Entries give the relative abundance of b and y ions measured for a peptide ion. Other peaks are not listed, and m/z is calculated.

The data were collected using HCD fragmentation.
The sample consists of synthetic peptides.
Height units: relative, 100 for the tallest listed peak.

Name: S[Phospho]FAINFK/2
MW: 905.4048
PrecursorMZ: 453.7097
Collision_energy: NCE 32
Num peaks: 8
147.113 12 y1
294.181 33 y2
315.074 4 b2
386.111 3 b3
408.224 41 y3
521.308 59 y4
592.345 100 y5
739.414 18 y6

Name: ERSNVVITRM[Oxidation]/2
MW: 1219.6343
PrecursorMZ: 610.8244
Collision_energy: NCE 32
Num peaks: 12
166.053 20 y1
286.151 20 b2
423.202 10 y3
528.301 100 b9^2
536.286 30 y4
546.303 100 y9^2
586.294 30 b5
635.354 30 y5
685.363 50 b6
798.447 50 b7
899.495 20 b8
935.498 20 y8

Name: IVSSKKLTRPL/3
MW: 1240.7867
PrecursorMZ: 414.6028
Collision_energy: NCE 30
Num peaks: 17
132.102 6 y1
213.160 10 b2
229.155 10 y2
364.245 3 y6^2
385.256 4 y3
428.292 13 y7^2
471.808 13 y8^2
486.303 16 y4
507.327 4 b9^2
515.319 100 b5
555.853 9 b10^2
564.859 82 y10^2
599.388 33 y5
643.414 4 b6
727.482 32 y6
855.577 3 y7
942.609 2 y8

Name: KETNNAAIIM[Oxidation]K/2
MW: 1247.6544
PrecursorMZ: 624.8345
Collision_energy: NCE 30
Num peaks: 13
147.113 35 y1
258.145 23 b2
294.148 100 y2
407.232 81 y3
473.235 30 b4
520.316 22 y4
591.353 32 y5
658.315 19 b6
662.391 22 y6
729.353 37 b7
776.433 28 y7
842.437 69 b8
955.521 26 b9

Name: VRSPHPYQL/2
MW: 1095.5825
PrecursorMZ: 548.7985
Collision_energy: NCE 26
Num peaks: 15
256.177 2 b2
260.160 18 y2
289.164 3 b5^2
337.690 5 b6^2
343.209 2 b3
419.222 30 b7^2
423.224 3 y3
483.251 82 b8^2
520.277 52 y4
577.320 100 b5
657.336 1 y5
674.373 4 b6
754.388 1 y6
837.437 26 b7
841.420 3 y7

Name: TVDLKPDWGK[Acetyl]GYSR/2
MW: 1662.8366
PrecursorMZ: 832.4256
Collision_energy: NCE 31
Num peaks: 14
201.123 11 b2
316.150 46 b3
429.234 3 b4
554.265 7 y9^2
618.312 8 y10^2
674.854 2 y11^2
709.363 3 y6
732.367 5 y12^2
895.442 21 y7
1010.469 2 y8
1107.522 100 y9
1235.617 8 y10
1348.701 2 y11
1463.728 4 y12

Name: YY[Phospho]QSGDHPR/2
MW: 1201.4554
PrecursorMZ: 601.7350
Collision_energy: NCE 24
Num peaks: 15
175.119 16 y1
272.172 92 y2
398.688 7 y7^2
407.100 100 b2
409.231 69 y3
520.203 40 y8^2
524.258 11 y4
535.159 48 b3
581.279 38 y5
622.191 11 b4
668.311 80 y6
794.239 35 b6
796.370 88 y7
931.298 60 b7
1039.399 11 y8

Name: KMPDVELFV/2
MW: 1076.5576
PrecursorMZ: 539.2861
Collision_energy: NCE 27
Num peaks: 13
118.086 27 y1
260.143 4 b2
265.155 49 y2
350.670 5 b6^2
378.239 2 y3
407.212 7 b7^2
472.222 2 b4
480.747 3 b8^2
571.291 5 b5
700.333 37 b6
813.417 100 b7
818.429 4 y7
960.486 41 b8

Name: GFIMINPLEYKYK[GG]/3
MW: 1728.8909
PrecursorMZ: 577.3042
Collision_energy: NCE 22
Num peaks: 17
205.097 40 b2
261.156 9 y1
318.181 45 b3
424.219 9 y2
449.222 10 b4
527.782 37 y7^2
552.314 10 y3
562.306 9 b5
584.803 56 y8^2
641.346 37 y9^2
676.349 18 b6
706.866 100 y10^2
715.377 33 y4
763.408 81 y11^2
844.420 59 y5
1054.557 42 y7
1168.600 11 y8

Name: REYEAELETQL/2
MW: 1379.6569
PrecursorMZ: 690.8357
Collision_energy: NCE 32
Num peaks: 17
132.102 5 y1
260.160 11 y2
286.151 2 b2
325.151 2 b5^2
361.208 9 y3
389.672 5 b6^2
446.214 3 b7^2
449.214 2 b3
510.735 2 b8^2
561.259 7 b9^2
578.257 16 b4
649.294 17 b5
778.337 100 b6
891.421 60 b7
1020.463 87 b8
1121.511 21 b9
1249.570 7 b10

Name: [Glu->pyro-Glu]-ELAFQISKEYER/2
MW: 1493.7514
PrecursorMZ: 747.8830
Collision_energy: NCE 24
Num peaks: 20
175.119 34 y1
296.160 9 b3
304.162 7 y2
443.229 38 b4
462.743 4 y7^2
467.225 23 y3
526.772 22 y8^2
571.287 49 b5
596.267 25 y4
600.306 38 y9^2
635.825 26 y10^2
684.372 25 b6
724.362 21 y5
771.404 6 b7
811.394 100 y6
924.479 51 y7
1028.541 9 b9
1052.537 20 y8
1199.605 3 y9
1320.647 12 b11